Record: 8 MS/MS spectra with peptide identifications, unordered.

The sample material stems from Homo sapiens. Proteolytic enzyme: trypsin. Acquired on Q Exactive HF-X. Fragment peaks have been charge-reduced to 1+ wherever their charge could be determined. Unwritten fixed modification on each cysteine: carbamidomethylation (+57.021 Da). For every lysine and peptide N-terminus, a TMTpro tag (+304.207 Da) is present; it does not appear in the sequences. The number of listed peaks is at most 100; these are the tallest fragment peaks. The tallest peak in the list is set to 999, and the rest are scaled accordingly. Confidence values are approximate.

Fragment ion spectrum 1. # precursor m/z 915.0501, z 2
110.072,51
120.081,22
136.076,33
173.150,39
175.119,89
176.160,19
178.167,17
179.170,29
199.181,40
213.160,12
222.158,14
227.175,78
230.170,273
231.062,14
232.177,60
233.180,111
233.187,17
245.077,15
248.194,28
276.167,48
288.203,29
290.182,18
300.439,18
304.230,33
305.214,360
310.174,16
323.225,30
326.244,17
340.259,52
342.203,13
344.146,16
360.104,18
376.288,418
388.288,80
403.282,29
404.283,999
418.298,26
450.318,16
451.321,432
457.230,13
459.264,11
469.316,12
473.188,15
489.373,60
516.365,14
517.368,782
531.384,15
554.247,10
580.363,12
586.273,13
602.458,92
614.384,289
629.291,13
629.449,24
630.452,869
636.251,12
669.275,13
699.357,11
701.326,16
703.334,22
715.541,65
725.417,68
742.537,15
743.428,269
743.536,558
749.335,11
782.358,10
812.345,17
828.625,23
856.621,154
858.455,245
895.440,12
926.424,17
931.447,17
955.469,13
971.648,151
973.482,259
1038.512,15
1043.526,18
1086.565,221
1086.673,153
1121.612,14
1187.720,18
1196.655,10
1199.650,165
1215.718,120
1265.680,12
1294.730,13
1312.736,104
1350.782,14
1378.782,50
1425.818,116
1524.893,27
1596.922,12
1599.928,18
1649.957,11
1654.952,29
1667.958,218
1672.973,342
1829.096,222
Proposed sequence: VLLLIDDEYK - very high
Fragment assignments:
136.076: imm(Y)
199.181: int(LL-CO)
227.175: int(LL)
231.062: int(DD)
245.077: int(DE)
305.214: cleaved tag
340.259: int(LLL)
342.203: int(LID)
344.146: int(IDD)
360.104: int(DDE)
376.288: a1
404.283: b1
451.321: y1
457.230: int(LIDD)
473.188: int(IDDE)
489.373: a2
517.368: b2
602.458: a3
614.384: y2
630.452: b3
715.541: a4
725.417: y3-H2O
743.428: y3
743.536: b4
828.625: a5
856.621: b5
858.455: y4
955.469: y5-H2O
971.648: b6
973.482: y5
1086.565: y6
1086.673: b7
1187.720: a8
1199.650: y7
1215.718: b8
1294.730: y8-H2O
1312.736: y8
1350.782: a9
1378.782: b9
1425.818: y9
1829.096: precursor

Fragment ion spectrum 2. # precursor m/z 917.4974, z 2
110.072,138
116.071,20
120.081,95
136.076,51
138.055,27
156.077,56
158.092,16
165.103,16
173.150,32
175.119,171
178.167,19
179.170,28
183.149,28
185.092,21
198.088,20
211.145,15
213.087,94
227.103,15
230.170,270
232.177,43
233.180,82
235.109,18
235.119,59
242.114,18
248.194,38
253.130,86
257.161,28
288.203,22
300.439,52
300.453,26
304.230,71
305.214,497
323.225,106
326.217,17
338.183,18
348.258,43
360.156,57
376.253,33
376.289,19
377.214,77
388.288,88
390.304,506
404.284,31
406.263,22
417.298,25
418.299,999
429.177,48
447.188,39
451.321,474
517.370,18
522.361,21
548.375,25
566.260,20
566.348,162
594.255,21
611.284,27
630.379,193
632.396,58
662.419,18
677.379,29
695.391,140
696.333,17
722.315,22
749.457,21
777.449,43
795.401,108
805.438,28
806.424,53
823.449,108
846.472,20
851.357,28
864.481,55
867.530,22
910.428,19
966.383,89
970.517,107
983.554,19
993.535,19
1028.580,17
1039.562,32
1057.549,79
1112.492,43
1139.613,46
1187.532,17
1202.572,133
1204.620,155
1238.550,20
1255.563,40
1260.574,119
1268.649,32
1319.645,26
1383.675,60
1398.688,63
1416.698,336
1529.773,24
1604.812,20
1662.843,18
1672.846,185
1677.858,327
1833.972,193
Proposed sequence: LPDFSFQEDK - very high
Fragment assignments:
120.081: imm(F)
185.092: int(PD-CO)
213.087: int(PD)
235.109: int(FS)
305.214: cleaved tag
360.156: int(PDF)
390.304: a1
418.299: b1
447.188: int(PDFS)
451.321: y1
566.348: y2
594.255: int(PDFSF)
630.379: b3
677.379: y3-H2O
695.391: y3
722.315: int(PDFSFQ)
749.457: a4
777.449: b4
805.438: y4-H2O
806.424: y4-NH3
823.449: y4
846.472: b5-H2O
864.481: b5
970.517: y5
993.535: b6-H2O
1057.549: y6
1139.613: b7
1204.620: y7
1268.649: b8
1319.645: y8
1383.675: b9
1398.688: y9-H2O
1416.698: y9

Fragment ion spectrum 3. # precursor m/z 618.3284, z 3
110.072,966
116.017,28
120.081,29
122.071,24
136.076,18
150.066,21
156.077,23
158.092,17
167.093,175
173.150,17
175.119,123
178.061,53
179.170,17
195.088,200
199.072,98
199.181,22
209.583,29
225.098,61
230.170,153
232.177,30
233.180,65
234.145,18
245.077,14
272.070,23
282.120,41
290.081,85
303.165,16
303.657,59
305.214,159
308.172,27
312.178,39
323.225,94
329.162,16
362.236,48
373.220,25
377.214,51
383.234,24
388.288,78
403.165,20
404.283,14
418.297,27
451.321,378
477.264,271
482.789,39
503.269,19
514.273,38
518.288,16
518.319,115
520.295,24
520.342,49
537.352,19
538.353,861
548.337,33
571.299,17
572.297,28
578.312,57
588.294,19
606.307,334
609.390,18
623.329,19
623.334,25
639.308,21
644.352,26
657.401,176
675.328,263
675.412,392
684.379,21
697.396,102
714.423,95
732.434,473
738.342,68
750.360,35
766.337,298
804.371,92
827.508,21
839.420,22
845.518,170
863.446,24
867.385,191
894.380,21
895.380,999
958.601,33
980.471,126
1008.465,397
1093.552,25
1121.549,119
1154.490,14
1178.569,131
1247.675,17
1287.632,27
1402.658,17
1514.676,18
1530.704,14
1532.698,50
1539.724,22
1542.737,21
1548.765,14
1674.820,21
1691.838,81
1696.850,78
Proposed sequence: GDECELLGHSK - very high
Fragment assignments:
110.072: imm(H)
167.093: int(GH-CO)
195.088: int(GH)
225.098: int(HS)
245.077: int(DE)
272.070: int(EC-H2O)
282.120: int(GHS)
290.081: int(EC)
305.214: cleaved tag
308.172: int(LGH)
362.236: b1
403.165: int(CEL)
451.321: y1
477.264: b2
520.342: y2-H2O
538.353: y2
578.312: a3
588.294: b3-H2O
606.307: b3
657.401: y3-H2O
675.412: y3
714.423: y4-H2O
732.434: y4
738.342: a4
766.337: b4
827.508: y5-H2O
845.518: y5
867.385: a5
895.380: b5
958.601: y6
980.471: a6
1008.465: b6
1093.552: a7
1121.549: b7
1178.569: b8
1247.675: y8
1402.658: b10

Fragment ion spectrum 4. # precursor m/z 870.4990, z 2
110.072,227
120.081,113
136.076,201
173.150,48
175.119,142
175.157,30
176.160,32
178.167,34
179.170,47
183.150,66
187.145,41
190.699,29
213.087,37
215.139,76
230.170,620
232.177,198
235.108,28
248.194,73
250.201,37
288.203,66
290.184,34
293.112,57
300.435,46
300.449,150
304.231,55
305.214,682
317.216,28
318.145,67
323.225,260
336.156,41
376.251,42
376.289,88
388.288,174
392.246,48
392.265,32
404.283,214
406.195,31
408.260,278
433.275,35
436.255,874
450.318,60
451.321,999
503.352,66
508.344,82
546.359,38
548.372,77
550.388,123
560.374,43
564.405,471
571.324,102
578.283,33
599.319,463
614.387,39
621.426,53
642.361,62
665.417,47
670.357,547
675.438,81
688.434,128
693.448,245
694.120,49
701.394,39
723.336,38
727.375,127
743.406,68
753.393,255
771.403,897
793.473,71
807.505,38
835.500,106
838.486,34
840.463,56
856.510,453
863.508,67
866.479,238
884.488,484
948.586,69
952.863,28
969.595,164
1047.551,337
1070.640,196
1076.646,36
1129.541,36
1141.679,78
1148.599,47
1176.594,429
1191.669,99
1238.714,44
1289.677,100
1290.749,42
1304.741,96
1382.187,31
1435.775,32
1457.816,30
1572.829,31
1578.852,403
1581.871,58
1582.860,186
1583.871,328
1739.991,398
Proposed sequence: MYATIYELK - very high
Fragment assignments:
136.076: imm(Y)
187.145: int(TI-CO)
215.139: int(TI)
235.108: int(YA)
293.112: int(YE)
305.214: cleaved tag
318.145: int(YAT-H2O)
336.156: int(YAT)
406.195: int(IYE)
408.260: a1
436.255: b1
451.321: y1
564.405: y2
571.324: a2
599.319: b2
642.361: a3
670.357: b3
675.438: y3-H2O
693.448: y3
743.406: a4
753.393: b4-H2O
771.403: b4
856.510: y4
866.479: b5-H2O
884.488: b5
969.595: y5
1047.551: b6
1070.640: y6
1141.679: y7
1148.599: a7
1176.594: b7
1289.677: b8
1304.741: y8
1739.991: precursor

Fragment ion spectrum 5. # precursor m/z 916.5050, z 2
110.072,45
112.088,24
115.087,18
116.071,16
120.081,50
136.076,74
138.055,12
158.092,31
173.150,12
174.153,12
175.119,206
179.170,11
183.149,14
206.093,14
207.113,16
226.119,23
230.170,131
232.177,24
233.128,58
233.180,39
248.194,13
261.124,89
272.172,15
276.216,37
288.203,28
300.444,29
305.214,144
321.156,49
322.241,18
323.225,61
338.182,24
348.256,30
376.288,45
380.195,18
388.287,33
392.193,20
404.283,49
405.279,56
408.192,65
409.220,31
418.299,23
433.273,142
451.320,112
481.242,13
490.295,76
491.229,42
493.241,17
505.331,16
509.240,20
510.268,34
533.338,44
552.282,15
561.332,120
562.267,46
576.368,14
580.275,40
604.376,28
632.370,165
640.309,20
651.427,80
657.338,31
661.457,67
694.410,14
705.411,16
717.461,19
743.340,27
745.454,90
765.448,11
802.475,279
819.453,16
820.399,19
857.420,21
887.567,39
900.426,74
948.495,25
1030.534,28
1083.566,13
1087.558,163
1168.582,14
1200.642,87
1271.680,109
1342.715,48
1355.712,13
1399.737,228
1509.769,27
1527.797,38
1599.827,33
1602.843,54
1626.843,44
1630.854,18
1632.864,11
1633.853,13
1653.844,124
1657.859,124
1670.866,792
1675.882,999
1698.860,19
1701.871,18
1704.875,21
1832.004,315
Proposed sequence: QGAAIGIPYFTAYR - very high
Fragment assignments:
112.088: imm(R-NH3)
120.081: imm(F)
136.076: imm(Y)
158.092: y1-NH3
175.119: y1
305.214: cleaved tag
321.156: y2-NH3
338.182: y2
392.193: y3-NH3
405.279: a1
408.192: int(PYF)
409.220: y3
433.273: b1
490.295: b2
493.241: y4-NH3
509.240: int(PYFT)
510.268: y4
533.338: a3
561.332: b3
580.275: int(PYFTA)
604.376: a4
632.370: b4
640.309: y5-NH3
657.338: y5
717.461: a5
743.340: int(PYFTAY)
745.454: b5
802.475: b6
820.399: y6
900.426: y7-NH3
1030.534: y8
1087.558: y9
1200.642: y10
1271.680: y11
1342.715: y12
1399.737: y13
1832.004: precursor

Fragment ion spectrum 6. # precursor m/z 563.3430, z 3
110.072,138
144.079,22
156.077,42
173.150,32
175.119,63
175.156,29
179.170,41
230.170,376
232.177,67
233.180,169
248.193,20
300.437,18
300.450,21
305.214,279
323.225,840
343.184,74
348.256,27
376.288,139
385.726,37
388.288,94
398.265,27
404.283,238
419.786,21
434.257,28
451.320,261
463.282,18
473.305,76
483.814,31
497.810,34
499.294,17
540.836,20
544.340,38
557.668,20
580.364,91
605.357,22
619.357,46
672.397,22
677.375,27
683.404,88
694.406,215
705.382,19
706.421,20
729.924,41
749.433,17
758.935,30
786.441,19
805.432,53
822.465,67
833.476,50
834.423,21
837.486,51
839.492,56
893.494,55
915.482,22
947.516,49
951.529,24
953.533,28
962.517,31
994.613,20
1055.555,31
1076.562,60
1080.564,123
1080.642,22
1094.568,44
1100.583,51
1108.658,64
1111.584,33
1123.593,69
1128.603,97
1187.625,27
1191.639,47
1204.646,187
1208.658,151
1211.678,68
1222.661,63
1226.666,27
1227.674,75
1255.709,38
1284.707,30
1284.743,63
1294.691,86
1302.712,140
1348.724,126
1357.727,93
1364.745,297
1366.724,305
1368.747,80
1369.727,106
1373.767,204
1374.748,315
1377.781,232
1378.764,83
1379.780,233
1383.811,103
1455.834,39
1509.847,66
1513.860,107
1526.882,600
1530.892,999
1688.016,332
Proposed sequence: EKGGQEK - high
Fragment assignments:
305.214: cleaved tag
434.257: b1
451.320: y1
557.668: precursor-NH3+++
580.364: y2
619.357: b6++
805.432: y5-NH3
822.465: y5
1108.658: b5
1688.016: precursor

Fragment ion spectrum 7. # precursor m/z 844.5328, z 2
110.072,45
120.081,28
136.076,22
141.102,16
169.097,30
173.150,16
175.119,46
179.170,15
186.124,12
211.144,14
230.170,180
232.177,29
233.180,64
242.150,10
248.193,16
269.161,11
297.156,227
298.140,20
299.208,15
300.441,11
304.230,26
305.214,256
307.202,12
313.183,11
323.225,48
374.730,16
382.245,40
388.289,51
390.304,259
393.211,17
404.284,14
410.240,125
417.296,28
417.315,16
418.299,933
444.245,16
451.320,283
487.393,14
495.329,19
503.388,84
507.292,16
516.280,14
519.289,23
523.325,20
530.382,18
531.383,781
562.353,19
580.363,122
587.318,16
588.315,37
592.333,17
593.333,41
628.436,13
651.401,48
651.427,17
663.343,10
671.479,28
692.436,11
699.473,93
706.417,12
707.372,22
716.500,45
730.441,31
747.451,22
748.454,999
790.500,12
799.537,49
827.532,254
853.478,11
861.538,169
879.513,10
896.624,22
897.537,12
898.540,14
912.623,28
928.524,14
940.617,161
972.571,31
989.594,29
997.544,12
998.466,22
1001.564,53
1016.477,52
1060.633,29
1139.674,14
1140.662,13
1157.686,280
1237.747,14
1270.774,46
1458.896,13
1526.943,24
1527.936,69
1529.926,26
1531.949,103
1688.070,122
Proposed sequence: LLPAQLPAEK - very high
Fragment assignments:
141.102: int(PA-CO)
169.097: int(PA)
211.144: int(LP)
242.150: int(QL)
297.156: int(PAQ)
298.140: int(PAE)
305.214: cleaved tag
390.304: a1
410.240: int(LPAQ)
418.299: b1
451.320: y1
503.388: a2
507.292: int(PAQLP)
531.383: b2
562.353: y2-H2O
580.363: y2
628.436: b3
651.401: y3
671.479: a4
699.473: b4
730.441: y4-H2O
748.454: y4
799.537: a5
827.532: b5
861.538: y5
912.623: a6
940.617: b6
972.571: y6-NH3
989.594: y6
1060.633: y7
1139.674: y8-H2O
1140.662: y8-NH3
1157.686: y8
1237.747: b9
1270.774: y9
1688.070: precursor

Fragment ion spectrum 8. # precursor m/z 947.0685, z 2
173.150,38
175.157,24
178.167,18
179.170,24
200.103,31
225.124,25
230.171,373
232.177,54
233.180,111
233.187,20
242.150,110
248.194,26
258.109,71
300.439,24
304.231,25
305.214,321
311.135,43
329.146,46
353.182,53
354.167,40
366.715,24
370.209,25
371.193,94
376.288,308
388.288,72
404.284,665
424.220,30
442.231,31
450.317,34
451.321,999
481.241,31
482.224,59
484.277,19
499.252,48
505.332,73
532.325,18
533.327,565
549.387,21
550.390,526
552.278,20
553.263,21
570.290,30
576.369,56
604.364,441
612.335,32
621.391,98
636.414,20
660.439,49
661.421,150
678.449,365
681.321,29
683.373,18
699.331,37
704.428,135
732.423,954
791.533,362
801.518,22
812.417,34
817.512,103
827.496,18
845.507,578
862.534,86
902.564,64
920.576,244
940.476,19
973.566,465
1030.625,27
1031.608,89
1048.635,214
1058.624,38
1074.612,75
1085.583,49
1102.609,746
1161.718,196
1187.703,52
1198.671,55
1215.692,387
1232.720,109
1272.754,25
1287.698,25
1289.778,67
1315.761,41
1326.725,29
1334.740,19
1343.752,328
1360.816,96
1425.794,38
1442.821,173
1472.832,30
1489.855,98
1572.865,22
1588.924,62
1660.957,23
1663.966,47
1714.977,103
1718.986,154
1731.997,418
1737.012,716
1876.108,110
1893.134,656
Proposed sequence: VEAQLQELQVK - very high
Fragment assignments:
200.103: int(AQ)
242.150: int(QL)
258.109: int(QE)
305.214: cleaved tag
311.135: int(EAQ-H2O)
329.146: int(EAQ)
353.182: int(LQE-H2O)
370.209: int(QLQ)
371.193: int(LQE)
376.288: a1
404.284: b1
442.231: int(EAQL)
451.321: y1
484.277: int(LQEL)
499.252: int(QLQE)
505.332: a2
533.327: b2
550.390: y2
576.369: a3
604.364: b3
660.439: y3-H2O
661.421: y3-NH3
678.449: y3
704.428: a4
732.423: b4
791.533: y4
817.512: a5
827.496: b5-H2O
845.507: b5
902.564: y5-H2O
920.576: y5
973.566: b6
1030.625: y6-H2O
1031.608: y6-NH3
1048.635: y6
1074.612: a7
1085.583: b7-NH3
1102.609: b7
1161.718: y7
1187.703: a8
1198.671: b8-NH3
1215.692: b8
1272.754: y8-NH3
1289.778: y8
1315.761: a9
1326.725: b9-NH3
1343.752: b9
1360.816: y9
1425.794: b10-NH3
1442.821: b10
1472.832: y10-NH3
1489.855: y10
1893.134: precursor